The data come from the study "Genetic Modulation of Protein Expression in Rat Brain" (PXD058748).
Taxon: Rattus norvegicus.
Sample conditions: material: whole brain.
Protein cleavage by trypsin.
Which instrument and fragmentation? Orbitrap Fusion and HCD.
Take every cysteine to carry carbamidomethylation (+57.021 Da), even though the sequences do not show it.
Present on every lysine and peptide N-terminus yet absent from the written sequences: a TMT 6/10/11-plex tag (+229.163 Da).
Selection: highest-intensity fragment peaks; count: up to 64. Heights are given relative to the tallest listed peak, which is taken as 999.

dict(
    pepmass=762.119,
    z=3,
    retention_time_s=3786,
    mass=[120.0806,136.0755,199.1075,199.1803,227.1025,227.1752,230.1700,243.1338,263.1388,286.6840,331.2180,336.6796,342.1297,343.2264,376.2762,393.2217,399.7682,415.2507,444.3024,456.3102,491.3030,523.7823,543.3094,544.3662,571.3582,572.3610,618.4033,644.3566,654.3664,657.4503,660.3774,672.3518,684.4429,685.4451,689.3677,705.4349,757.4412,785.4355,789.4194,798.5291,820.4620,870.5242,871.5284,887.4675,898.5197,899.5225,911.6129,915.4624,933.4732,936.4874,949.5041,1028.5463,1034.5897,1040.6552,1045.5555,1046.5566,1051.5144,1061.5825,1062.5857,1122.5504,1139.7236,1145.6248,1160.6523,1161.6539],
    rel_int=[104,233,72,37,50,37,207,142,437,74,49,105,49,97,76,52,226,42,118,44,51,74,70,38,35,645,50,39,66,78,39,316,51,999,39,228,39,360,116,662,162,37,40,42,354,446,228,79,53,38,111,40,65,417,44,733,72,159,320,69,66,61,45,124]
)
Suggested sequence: TLQIILEVVPEDSKEL (99%)
Formula: C98[13C]8H180N20[15N]2O32
Intensity explained: 54%
Bond coverage: 13 of 15
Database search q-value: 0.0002
Organism: Rattus norvegicus
Measured neutral mass: 2283.335 Da
Peak assignments:
int. PE-CO 199.1075
int. II-CO 199.1803
int. PE 227.1025
int. II 227.1752
tag ion 230.1700
y2-H2O 243.1338
b1 331.2180
int. PED 342.1297
b2 444.3024
y7++ 523.7823
a3 544.3662
b3 572.3610
y3 618.4033
a4 657.4503
b4 685.4451
int. EDSK 689.3677
y4 705.4349
b5 798.5291
y5 820.4620
b6 911.6129
int. PEDSKE 915.4624
y6 949.5041
y7-H2O 1028.5463
b7 1040.6552
y7 1046.5566
b8 1139.7236
y8 1145.6248